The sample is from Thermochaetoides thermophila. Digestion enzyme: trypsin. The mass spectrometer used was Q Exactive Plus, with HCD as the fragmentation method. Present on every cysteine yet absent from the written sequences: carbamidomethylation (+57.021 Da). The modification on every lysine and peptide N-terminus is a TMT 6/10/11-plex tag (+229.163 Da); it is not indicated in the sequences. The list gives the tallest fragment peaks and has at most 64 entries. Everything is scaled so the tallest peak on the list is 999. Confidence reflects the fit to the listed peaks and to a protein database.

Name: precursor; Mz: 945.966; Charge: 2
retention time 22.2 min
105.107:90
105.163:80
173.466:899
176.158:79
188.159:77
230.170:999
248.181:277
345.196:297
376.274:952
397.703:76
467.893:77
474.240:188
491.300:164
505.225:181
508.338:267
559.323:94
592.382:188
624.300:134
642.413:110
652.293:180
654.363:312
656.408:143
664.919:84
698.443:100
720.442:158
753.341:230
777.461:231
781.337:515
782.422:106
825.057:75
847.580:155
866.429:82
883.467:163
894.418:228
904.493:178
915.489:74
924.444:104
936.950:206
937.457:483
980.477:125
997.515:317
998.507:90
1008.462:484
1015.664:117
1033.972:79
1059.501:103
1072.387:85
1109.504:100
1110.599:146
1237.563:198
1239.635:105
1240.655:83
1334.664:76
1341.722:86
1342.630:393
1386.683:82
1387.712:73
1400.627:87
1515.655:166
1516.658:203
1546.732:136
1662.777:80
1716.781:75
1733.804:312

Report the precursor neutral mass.
Result 1889.917 Da; calc: (m/z − 1.00728) × 2.

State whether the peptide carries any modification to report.
No, none to report.

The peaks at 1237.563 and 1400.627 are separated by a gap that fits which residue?
Between the peaks lies a gap of 163.064, matching tyrosine (Y), for which the residue mass is 163.063.

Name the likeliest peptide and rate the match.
{"DCFELNTQYDK": "99%"}

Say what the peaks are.
230.17 [whole tag], 345.20 [b1], 376.27 [y1], 491.30 [y2], 505.23 [b2], 624.30 [a3], 652.29 [b3], 654.36 [y3], 753.34 [a4], 781.34 [b4], 782.42 [y4], 866.43 [a5], 883.47 [y5], 894.42 [b5], 937.46 [prec-NH3++], 980.48 [y6-NH3], 997.52 [y6], 1008.46 [b6], 1109.50 [b7], 1110.60 [y7], 1237.56 [b8], 1239.64 [y8], 1400.63 [b9], 1515.66 [b10], 1516.66 [b10 isotope], 1546.73 [y10]

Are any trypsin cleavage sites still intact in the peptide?
There are none.